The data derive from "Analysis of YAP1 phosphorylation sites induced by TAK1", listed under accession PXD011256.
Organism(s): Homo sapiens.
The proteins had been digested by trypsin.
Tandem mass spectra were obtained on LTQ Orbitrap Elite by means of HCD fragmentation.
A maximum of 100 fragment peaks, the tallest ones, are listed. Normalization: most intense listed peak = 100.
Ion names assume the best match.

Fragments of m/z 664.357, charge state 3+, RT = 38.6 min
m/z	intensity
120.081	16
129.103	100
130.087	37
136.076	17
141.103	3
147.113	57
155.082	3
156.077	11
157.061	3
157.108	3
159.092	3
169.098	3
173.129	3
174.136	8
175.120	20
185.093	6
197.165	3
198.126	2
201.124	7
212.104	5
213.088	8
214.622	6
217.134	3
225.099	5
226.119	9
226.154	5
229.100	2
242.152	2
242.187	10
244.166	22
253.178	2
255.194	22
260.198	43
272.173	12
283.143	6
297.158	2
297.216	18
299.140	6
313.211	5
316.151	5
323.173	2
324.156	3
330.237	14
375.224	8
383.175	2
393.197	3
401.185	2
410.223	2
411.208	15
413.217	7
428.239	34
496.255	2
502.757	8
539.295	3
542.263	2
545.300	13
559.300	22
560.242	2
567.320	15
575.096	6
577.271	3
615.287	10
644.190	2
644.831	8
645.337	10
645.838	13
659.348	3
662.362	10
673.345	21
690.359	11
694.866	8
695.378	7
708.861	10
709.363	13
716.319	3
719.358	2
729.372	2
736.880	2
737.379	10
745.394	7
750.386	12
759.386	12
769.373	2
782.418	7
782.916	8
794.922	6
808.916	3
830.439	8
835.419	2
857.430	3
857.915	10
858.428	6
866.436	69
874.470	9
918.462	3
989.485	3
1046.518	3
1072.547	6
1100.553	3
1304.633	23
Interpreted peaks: y1 +K = 147.11; y2 +I = 260.20; y3 +D = 375.22; y8 = 874.47; y15^2 = 782.42; b2 +RR = 313.21; b2^2 = 157.11; b3 +D = 428.24; b3^2 = 214.62; b9^2 = 502.76; b10^2 +L = 559.30; b12^2 +PM = 673.35; b13^2 +A = 708.86; b14^2 +T = 759.39; b15^2 +V = 808.92; b16^2 +D = 866.44; y1-H2O = 129.10; y1-NH3 = 130.09; y2-H2O = 242.19; b3-H2O = 410.22; b3-NH3 = 411.21; b6-NH3 = 719.36; b10-NH3 = 1100.55; b14-H2O^2 = 750.39; b16-NH3^2 = 857.92; int TVD = 316.15; int PMAT = 401.19; int PPNGPN = 577.27; int PMATVD = 615.29; b13^2+i = 709.36; y15^2+i = 782.92
Putative IDs: {"RRDPPNGPNLPMATVDIK": "99%"}
Modifications: none; Molecular formula: C85H143N27O26S; Calculated mass: 1990.0418 Da; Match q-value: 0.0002; Measured neutral mass: 1990.049 Da